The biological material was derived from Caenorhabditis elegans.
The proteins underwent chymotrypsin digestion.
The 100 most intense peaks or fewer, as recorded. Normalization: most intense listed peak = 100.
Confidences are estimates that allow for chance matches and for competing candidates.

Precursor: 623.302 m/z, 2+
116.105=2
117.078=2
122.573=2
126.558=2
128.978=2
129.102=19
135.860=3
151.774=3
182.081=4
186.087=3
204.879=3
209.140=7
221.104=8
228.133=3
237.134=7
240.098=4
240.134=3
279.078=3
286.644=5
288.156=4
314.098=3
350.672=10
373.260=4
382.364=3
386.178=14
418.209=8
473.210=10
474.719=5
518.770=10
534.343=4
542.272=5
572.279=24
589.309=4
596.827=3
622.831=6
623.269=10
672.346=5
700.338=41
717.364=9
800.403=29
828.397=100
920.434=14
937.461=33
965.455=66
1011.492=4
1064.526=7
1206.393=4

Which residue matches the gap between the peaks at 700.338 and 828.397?
The gap is 128.059, which matches glutamine (Q), residue mass 128.059.

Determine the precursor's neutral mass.
That works out to 1244.589 Da: (m/z − 1.00728) × 2.

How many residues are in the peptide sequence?
It has 11 residues.

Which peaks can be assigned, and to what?
mz,ion
182.081,y1
418.209,y3
386.178,b4
473.210,b5
572.279,b6
286.644,b6++
700.338,b7
350.672,b7++
828.397,b8
965.455,b9
1064.526,b10
474.719,b9-NH3++
672.346,a7
800.403,a8
937.461,a9
209.140,internal-HV-CO
228.133,internal-VQ
237.134,internal-HV

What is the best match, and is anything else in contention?
RGGDSVQQHVY 0.99